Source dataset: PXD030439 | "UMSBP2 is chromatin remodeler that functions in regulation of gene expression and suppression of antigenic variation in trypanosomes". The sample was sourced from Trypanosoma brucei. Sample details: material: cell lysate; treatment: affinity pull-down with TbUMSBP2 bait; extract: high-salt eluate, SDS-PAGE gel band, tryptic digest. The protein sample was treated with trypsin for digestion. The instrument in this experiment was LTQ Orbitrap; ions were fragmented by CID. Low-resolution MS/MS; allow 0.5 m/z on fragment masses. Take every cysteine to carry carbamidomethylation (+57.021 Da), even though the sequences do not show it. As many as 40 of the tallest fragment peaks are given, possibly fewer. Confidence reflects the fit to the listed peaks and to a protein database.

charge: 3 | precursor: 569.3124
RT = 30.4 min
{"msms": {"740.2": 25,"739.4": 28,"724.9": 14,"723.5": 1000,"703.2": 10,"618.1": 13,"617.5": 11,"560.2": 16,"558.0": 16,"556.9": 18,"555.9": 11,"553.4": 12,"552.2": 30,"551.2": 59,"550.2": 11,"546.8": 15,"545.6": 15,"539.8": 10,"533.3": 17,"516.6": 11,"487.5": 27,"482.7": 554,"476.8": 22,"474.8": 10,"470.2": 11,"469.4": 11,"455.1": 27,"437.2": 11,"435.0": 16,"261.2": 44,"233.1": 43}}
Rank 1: LFPDEKPETIVVYR (low)
Fragment matches: [(233.1, "a2"), (261.2, "b2"), (455.1, "b4-H2O"), (482.7, "y12^3+"), (723.5, "y12^2+")]